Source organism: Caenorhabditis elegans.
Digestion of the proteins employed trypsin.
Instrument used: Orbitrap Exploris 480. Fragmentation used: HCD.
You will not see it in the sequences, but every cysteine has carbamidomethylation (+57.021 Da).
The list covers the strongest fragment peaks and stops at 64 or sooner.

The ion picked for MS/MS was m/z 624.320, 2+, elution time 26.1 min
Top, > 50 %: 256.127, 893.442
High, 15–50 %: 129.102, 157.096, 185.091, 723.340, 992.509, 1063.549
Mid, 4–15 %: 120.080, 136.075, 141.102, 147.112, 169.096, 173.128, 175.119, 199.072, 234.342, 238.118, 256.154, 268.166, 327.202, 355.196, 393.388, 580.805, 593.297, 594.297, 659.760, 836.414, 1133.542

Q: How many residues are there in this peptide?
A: 11 amino acid residues.

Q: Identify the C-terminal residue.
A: Arginine, R.

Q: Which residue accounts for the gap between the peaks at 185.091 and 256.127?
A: With a residue mass of 71.037, alanine (A) matches the gap of 71.036.

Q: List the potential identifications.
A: SPAVGLEQQYR, 99%

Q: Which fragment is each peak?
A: Imm-Y (136.075), int. PA-CO (141.102), a2 (157.096), int. PA (169.096), y1 (175.119), b2 (185.091), b3-H2O (238.118), b3 (256.127), int. PAV (268.166), a4 (327.202), b4 (355.196), y10²⁺ (580.805), y4 (594.297), y5 (723.340), y6 (836.414), y7 (893.442), y8 (992.509), y9 (1063.549)

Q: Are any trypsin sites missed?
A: No site was missed.

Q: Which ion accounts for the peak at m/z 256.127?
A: You are looking at b3 at m/z 256.127, which corresponds to the first 3 residues (SPA), charge 1+.

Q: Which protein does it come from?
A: STING ER exit protein (CELE_Y66D12A.8, Q95Q06), residues 95 to 105.

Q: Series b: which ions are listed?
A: b2, b3 and b4.